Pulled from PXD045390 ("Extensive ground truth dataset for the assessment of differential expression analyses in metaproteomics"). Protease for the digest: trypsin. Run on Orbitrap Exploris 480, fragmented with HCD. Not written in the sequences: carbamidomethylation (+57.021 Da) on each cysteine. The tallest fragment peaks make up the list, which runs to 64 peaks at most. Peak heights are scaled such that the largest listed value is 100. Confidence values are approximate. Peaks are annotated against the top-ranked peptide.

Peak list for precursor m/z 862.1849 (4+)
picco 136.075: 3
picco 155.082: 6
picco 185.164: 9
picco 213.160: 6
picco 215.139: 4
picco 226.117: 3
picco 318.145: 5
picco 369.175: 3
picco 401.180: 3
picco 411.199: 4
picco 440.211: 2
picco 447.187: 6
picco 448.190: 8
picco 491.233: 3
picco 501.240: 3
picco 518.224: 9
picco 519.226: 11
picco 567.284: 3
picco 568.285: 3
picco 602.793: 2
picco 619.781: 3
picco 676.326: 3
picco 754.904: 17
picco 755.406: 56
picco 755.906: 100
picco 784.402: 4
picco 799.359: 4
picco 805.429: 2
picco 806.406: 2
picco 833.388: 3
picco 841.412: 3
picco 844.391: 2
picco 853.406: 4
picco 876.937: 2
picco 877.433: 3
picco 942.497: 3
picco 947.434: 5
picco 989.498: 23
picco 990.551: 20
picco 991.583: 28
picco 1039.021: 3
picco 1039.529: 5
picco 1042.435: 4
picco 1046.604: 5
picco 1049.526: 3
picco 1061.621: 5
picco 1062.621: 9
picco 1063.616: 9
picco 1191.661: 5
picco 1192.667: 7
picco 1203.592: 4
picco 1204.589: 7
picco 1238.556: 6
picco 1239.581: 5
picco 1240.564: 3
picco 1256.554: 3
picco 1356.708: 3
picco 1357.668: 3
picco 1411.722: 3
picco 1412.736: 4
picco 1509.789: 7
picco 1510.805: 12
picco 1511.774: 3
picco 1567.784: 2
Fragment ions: 989.498 is y19²⁺, 1238.556 is b13-H2O, 1039.529 is y20²⁺ iso1, 1042.435 is b11, 784.402 is y15²⁺, 799.359 is b8, 877.433 is y17²⁺ iso1, 1039.021 is y20²⁺, 1256.554 is b13, 841.412 is y16²⁺, 1357.668 is y13, 1567.784 is y15, 876.937 is y17²⁺, 806.406 is y7
Plausible peptides: {"QAEDQGGIAGDITIVPQANPIGAAQSHFGELQGR": "highly likely"}
Molecular formula: C147H233N45O51; Explained intensity: 13%; Backbone bonds with an ion: 10 of 33; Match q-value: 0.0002; Neutral mass: 3444.710 Da